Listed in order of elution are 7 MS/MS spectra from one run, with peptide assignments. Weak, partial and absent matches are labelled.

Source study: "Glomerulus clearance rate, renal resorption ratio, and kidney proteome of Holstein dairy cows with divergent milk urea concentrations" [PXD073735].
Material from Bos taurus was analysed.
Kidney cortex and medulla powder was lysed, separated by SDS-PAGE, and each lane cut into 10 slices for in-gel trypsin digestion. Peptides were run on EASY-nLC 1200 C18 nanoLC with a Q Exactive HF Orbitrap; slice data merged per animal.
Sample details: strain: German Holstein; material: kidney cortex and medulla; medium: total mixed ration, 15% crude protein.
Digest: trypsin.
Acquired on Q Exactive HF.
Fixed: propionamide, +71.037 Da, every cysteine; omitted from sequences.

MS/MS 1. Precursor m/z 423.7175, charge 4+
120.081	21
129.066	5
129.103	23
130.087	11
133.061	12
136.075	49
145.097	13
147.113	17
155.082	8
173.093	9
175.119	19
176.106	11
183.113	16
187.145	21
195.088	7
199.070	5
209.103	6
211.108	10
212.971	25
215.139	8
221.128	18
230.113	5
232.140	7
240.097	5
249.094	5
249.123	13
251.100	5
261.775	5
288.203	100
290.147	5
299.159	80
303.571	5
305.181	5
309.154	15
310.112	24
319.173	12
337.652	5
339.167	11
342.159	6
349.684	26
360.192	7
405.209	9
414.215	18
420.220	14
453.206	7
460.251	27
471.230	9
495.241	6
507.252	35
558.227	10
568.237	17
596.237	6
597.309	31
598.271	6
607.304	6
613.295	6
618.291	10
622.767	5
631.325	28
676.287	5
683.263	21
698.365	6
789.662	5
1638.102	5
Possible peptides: no peptide assigned

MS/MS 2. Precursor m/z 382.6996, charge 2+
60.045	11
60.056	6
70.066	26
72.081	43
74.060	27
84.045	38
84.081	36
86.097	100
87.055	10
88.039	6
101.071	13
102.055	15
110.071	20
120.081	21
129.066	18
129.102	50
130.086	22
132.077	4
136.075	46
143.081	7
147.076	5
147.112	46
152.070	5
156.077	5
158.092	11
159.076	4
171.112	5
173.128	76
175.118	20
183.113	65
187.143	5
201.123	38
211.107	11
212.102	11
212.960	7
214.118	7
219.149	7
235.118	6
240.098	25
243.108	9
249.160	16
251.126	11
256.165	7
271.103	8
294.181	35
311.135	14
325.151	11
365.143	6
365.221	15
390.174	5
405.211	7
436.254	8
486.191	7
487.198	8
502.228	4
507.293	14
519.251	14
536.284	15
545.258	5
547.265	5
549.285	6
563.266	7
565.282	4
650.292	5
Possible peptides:
  EQAAAFK, 95%
Share of listed intensity explained: 31% | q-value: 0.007 | Residues the ladder does not order: E1-Q2
Annotated peaks:
- imm. E-18, 84.05
- imm. K-17, 84.08
- imm. Q, 101.07
- a1, 102.06
- imm. F, 120.08
- y1-18, 129.10
- y1-17, 130.09
- y1, 147.11
- b2-18, 240.10
- y2, 294.18
- b3-18, 311.14
- y3, 365.22
- y4, 436.25
- y5, 507.29

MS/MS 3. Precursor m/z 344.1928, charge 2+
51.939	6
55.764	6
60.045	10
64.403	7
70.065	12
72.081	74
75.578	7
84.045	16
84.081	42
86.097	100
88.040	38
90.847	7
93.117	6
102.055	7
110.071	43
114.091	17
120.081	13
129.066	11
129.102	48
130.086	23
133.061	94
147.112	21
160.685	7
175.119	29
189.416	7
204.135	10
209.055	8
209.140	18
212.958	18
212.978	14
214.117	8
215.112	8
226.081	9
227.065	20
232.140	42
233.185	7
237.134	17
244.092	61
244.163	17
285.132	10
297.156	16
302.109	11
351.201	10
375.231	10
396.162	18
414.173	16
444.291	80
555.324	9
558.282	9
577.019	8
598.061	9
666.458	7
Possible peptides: no peptide assigned

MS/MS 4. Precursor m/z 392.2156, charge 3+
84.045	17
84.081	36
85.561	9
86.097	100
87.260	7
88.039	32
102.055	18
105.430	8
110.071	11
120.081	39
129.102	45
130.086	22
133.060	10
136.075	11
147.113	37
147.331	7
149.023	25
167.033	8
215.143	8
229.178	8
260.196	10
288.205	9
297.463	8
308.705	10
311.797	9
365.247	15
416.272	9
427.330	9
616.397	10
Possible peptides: none found

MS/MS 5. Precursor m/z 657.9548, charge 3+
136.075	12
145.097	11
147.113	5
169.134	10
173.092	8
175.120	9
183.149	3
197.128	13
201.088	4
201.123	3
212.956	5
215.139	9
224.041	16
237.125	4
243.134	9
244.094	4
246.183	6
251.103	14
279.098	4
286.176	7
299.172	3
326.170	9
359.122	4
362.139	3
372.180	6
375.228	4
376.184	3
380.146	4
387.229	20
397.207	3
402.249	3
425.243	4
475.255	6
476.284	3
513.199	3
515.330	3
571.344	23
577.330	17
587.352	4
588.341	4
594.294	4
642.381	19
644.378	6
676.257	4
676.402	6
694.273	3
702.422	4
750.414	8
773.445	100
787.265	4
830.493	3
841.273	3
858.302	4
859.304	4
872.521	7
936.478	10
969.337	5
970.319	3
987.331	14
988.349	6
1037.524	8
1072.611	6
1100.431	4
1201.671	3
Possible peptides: unidentified
Some peaks fit a peptide that may have been co-isolated: DYTYEELLNR (2+), giving y1 175.12, b2 279.10, b3 380.15, y3 402.25, y4 515.33, y7 936.48, y8 1037.52

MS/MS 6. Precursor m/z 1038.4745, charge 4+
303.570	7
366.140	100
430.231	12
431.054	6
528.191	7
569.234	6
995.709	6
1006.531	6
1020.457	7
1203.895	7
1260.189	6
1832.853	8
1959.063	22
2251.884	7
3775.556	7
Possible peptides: not identified

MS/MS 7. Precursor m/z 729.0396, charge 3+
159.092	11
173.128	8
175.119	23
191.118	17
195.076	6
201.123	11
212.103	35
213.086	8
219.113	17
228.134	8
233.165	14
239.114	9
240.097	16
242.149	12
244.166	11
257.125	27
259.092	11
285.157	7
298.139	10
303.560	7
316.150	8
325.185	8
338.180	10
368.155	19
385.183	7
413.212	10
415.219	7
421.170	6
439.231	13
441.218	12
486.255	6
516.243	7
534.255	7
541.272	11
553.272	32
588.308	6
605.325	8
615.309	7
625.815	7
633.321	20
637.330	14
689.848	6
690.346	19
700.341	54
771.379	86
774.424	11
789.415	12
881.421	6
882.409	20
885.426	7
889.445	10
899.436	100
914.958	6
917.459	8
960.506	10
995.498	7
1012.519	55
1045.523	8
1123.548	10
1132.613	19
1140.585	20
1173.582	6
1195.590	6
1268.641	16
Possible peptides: no reliable match